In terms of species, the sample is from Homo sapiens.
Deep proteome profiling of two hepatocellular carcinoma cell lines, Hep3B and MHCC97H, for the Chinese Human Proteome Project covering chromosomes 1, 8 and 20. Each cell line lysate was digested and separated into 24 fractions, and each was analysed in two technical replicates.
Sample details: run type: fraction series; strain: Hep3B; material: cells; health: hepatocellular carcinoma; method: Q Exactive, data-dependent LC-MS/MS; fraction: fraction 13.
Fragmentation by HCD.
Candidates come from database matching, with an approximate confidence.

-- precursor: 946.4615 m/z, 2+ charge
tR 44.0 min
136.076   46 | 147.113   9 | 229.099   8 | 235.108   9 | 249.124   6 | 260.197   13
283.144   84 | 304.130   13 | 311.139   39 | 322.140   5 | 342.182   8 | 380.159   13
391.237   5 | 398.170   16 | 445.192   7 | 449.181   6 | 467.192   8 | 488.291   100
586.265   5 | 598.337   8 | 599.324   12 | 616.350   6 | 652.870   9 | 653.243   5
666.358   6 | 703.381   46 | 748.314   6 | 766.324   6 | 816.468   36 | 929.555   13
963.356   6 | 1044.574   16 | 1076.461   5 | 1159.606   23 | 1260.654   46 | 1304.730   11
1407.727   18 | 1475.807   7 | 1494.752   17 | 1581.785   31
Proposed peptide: YFSSFTDDIISQPMLK
Match confidence: 0.99
PTMs: none
Bond coverage: 14 of 15
Source protein: Mitochondrial import receptor subunit TOM70 (TOMM70, O94826)
Observed mass: 1890.908 Da
Stretches of unproven order: Y1-F2
Ions assigned:
136.08: immonium Y
147.11: y(1)+
229.10: int PM
235.11: int FS
249.12: int FT
260.20: y(2)+
283.14: a(2)+
304.13: int FSS-H2O
311.14: b(2)+
322.14: int FSS
342.18: int PML
380.16: b(3)-H2O+
391.24: y(3)+
398.17: b(3)+
445.19: int TDDI
467.19: b(4)-H2O+
488.29: y(4)+
599.32: y(5)-NH3+
616.35: y(5)+
703.38: y(6)+
816.47: y(7)+
929.56: y(8)+
1044.57: y(9)+
1076.46: b(9)+
1159.61: y(10)+
1260.65: y(11)+
1407.73: y(12)+
1494.75: y(13)+
1581.79: y(14)+